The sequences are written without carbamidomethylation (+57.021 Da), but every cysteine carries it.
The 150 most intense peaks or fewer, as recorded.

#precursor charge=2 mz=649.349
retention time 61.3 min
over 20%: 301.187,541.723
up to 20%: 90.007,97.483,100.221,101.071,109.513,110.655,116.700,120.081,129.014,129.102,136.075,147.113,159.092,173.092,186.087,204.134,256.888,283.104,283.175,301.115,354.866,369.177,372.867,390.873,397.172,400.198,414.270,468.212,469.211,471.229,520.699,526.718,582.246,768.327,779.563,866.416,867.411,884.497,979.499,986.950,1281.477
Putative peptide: QGDIANWVIPGK (very strong, 99%)
Molecular formula: C59H92N16O17
Calculated monoisotopic mass: 1296.6826 Da
Bonds covered: 7 of 11
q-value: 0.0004
Residues the ladder does not order: Q1-G2, A5-V8
Matched peaks:
101.071 → a1
129.102 → y1-H2O
147.113 → y1
159.092 → immonium W
186.087 → b2
204.134 → y2
283.104 → b3-H2O
283.175 → y3-H2O
301.115 → b3
301.187 → y3
397.172 → b4-NH3
400.198 → internal-NWV
414.270 → y4
468.212 → b5-NH3
469.211 → b5-NH3 isotope
582.246 → b6-NH3
768.327 → b7-NH3
866.416 → b8-H2O
867.411 → b8-H2O isotope
884.497 → y8
979.499 → b9-H2O

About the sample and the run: The analysed material came from Paramecium tetraurelia. Proteolytic enzyme: trypsin. Data acquired on timsTOF Pro 2.